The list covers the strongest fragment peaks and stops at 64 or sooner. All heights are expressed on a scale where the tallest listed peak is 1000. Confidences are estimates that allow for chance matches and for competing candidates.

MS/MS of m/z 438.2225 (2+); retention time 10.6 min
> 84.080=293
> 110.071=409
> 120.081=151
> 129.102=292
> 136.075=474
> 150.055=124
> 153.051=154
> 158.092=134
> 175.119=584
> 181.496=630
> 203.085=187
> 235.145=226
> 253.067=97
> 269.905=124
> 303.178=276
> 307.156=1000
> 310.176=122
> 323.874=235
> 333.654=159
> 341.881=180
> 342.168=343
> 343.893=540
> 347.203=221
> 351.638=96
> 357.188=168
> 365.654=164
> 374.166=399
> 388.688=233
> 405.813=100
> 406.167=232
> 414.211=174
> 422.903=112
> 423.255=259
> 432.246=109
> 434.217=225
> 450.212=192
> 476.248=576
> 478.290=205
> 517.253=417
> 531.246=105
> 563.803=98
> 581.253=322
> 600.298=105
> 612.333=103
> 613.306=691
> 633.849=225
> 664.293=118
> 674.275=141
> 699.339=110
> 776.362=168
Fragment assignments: y(1) at 175.119; y(3) at 347.203; y(4) at 476.248; y(5) at 613.306; y(5)^2+ at 307.156; y(6) at 776.362; y(6)^2+ at 388.688; y(1)-17 at 158.092; a(2) at 235.145; imm H at 110.071; imm Y at 136.075
Best candidate: VYHETAR (prob. 0.98)
Modified residues: none; Elemental formula: C38H58N12O12; Monoisotopic mass: 874.4297 Da; Matched intensity: 37%; Backbone bonds with an ion: 5 of 6; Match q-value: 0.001; From protein: Eukaryotic initiation factor-3 subunit 10, putative (TGME49_201680, S8GP08); Protein's organism: Toxoplasma gondii; Neutral mass: 874.430 Da; Order not shown by the fragments: T5-A6

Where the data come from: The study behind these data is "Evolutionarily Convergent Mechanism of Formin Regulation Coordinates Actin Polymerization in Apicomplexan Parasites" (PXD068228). organism=Toxoplasma gondii ME49. Experimental condition: strain: ME49; extract: in-gel tryptic digest. Digestion: trypsin. MS/MS acquired on Orbitrap Eclipse.